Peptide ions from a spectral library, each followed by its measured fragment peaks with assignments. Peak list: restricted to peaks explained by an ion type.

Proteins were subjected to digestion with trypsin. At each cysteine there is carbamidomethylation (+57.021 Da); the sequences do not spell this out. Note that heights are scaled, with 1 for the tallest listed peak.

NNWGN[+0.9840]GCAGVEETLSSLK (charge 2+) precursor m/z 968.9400
147.1131[0.12] "y1"
159.0919[0.63] "W immonium"
175.0698[0.02] "SS internal"
201.0989[0.06] "a2"
212.0668[0.42] "b2-NH3"
229.0935[1.00] "b2"
260.1968[0.07] "y2"
273.1356[0.06] "NW-CO internal"
301.1291[0.04] "NW internal"
347.2288[0.19] "y3"
359.1343[0.06] "WGN[+0.9840] internal"
387.1791[0.06] "a3"
398.1459[0.21] "b3-NH3"
415.1729[0.32] "b3"
434.2603[0.38] "y4"
455.1692[0.05] "b4-NH3"
472.1957[0.07] "b4"
547.3466[0.12] "y5"
570.1946[0.06] "b5-NH3"
648.3940[0.23] "y6"
777.4354[0.28] "y7"
906.4807[0.54] "y8"
1005.5558[0.17] "y9"
1062.5740[0.64] "y10"
1133.6038[0.49] "y11"
1293.6344[0.19] "y12"
1350.6707[0.36] "y13"
1465.6880[0.18] "y14"
1522.7059[0.79] "y15"
1708.7727[0.07] "y16"
How sure: 0.99